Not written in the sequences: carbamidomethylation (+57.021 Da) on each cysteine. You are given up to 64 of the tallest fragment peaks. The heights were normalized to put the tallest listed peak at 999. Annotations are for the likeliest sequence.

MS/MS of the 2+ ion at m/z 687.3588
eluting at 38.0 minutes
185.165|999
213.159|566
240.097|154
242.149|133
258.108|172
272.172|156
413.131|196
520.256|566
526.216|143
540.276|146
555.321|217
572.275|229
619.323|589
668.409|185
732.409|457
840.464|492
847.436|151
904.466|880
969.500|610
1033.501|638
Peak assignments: 272.172 is y2, 520.256 is y4, 619.323 is y5, 732.409 is y6, 847.436 is y7, 904.466 is y8, 1033.501 is y9, 213.159 is b2, 668.409 is y6-CH4SO, 840.464 is y8-CH4SO, 969.500 is y9-CH4SO, 572.275 is y10-H2O^2, 185.165 is a2, 240.097 is int(QE-H2O), 242.149 is int(LQ), 258.108 is int(QE)
Peptide: VLQEGDIVTM[Oxidation]PR (near certain, 99%)
Chemical formula: C58H100N16O20S
Monoisotopic mass: 1372.7021 Da
Mass error: +0.7 ppm
Matched intensity: 91%
Order taken from the database: V1-L2, T9-M10, P11-R12

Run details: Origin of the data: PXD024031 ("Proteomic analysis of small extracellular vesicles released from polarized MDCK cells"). The sample under study is from Canis lupus familiaris. The study asks whether polarized epithelial cells release distinct types of small extracellular vesicles from their apical and basolateral sides. Small extracellular vesicles were isolated from the conditioned media of polarized MDCK cells grown on culture inserts and analysed by shotgun proteomics. Sample conditions: strain: MDCK; material: small extracellular vesicles (100,000 g pellet) from conditioned medium; medium: culture medium without fetal bovine serum. Proteins were proteolysed with trypsin. Instrument: Q Exactive.